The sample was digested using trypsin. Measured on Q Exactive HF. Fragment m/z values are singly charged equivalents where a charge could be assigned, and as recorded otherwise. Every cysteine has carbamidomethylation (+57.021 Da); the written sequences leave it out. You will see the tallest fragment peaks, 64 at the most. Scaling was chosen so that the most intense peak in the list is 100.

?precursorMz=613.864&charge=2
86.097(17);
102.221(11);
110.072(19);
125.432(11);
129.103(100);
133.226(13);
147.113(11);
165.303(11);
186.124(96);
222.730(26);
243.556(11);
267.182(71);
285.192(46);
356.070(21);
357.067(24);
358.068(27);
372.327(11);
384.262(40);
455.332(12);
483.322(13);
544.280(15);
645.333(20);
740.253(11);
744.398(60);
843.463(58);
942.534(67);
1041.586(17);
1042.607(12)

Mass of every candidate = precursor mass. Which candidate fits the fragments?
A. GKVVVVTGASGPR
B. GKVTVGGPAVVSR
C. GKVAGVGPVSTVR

Option A. The matched b and y ions number 10 for A, 4 for B and 4 for C.

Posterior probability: 0.99
Ion assignments: 186.124 = b2, 267.182 = b3-18, 285.192 = b3, 384.262 = b4, 455.332 = a5, 483.322 = b5, 544.280 = y6, 645.333 = y7, 744.398 = y8, 843.463 = y9, 942.534 = y10, 1041.586 = y11